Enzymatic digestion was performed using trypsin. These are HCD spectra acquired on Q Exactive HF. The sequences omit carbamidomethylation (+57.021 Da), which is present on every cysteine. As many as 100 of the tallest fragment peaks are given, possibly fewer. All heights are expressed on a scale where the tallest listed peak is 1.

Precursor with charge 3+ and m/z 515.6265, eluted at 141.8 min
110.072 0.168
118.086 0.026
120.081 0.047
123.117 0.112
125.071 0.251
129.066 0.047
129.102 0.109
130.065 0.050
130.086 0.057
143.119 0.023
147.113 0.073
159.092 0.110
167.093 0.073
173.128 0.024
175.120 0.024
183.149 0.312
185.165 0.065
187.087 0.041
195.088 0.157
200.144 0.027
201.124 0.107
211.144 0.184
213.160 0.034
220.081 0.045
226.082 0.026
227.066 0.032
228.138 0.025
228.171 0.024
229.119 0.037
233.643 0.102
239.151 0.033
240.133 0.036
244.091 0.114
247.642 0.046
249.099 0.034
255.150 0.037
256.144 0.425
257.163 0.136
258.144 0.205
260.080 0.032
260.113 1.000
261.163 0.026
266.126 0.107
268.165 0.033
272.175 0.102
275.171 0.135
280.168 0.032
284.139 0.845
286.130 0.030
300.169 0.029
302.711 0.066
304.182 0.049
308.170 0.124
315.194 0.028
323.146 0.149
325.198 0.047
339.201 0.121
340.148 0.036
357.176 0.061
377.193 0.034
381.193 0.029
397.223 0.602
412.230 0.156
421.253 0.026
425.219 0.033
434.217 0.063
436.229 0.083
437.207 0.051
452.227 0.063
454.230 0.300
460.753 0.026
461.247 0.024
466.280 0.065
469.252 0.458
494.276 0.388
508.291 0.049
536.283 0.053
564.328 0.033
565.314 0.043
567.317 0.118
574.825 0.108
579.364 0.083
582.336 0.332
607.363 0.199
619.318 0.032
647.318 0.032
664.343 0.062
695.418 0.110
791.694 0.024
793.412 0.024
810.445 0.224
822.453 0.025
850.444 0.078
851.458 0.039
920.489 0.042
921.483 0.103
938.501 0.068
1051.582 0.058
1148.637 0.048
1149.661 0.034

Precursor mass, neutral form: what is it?
1543.858 Da. Working: subtract the proton mass 1.00728 from the m/z, then multiply by 3.

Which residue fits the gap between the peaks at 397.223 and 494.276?
The two peaks differ by 97.053; this matches proline (P), residue mass 97.053.

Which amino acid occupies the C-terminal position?
K (lysine).

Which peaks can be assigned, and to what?
H immonium 110.072, y1-H2O 129.102, y1-NH3 130.086, y1 147.113, W immonium 159.092, int(GH-CO) 167.093, int(LP-CO) 183.149, int(GH) 195.088, int(DL-CO) 201.124, int(LP) 211.144, int(DL) 229.119, int(QD) 244.091, a2 256.144, y2-H2O 257.163, y2-NH3 258.144, b2-H2O 266.126, int(WL-CO) 272.175, y2 275.171, b2 284.139, int(WL) 300.169, int(LGH) 308.170, int(GHQ) 323.146, int(PLQ) 339.201, int(LQD) 357.176, b3 397.223, y3 412.230, int(LLGH) 421.253, int(LGHQ) 436.229, y4-NH3 452.227, int(PLQD) 454.230, y8-H2O(2+) 460.753, y8-NH3(2+) 461.247, a4 466.280, y4 469.252, b4 494.276, y5-NH3 565.314, int(PLQDL) 567.317, y10(2+) 574.825, a5 579.364, y5 582.336, b5 607.363, y6 695.418, y7-NH3 793.412, y7 810.445, a7 822.453, b7 850.444, y8-H2O 920.489, y8-NH3 921.483, y8 938.501, y9 1051.582, y10 1148.637

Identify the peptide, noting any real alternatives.
1. PWLPLQDLLGHQK - 0.99